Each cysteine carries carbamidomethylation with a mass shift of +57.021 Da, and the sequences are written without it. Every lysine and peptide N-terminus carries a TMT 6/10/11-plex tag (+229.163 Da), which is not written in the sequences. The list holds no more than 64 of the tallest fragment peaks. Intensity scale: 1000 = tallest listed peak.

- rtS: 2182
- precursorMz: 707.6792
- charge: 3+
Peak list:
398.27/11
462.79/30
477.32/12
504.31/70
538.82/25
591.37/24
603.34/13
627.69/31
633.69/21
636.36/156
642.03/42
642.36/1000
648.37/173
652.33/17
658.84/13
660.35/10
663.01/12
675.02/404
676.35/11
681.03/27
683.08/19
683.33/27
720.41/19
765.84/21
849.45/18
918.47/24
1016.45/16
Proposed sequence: AKHET(ph)S(ph)EENTK - 99%
Mods: phosphorylation on T5 and phosphorylation on S6
Molecular formula: C75[13C]12H146N19[15N]3O34P2
Theoretical neutral mass: 2120.0161 Da
Precursor error: -0.1 ppm
Share of listed intensity explained: 30%
Protein match: Eukaryotic translation initiation factor 3 subunit A (PF3D7_1212700, Q8I5S6)
Measured neutral mass: 2120.016 Da
Residues the ladder does not order: A1-H3, T10-K11
Assignments:
  477.32 y2
  591.37 y3
  720.41 y4
  849.45 y5
  1016.45 y6
  398.27 b3++
  462.79 b4++
  765.84 b8++
  918.47 y6-H3PO4
  504.31 b5-H3PO4++
  652.33 b7-H3PO4++
  675.02 precursor-H3PO4+++

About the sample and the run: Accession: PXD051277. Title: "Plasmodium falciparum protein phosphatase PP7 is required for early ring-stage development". Taxon: Plasmodium falciparum 3D7. Sample conditions: strain: 3D7 DiCre PP7-HA:loxP; material: schizonts (saponin-lysed parasite pellet); medium: RPMI 1640 with Albumax II in human erythrocytes; extract: SMOAC phosphopeptide enrichment, basic reversed-phase fractionation; tmt channels: vehicle (DMSO) vs rapamycin-induced PP7 disruption, 5 each; fraction: fraction 4. Digestion: trypsin. Instrument used: Orbitrap Eclipse. Fragmentation used: CID.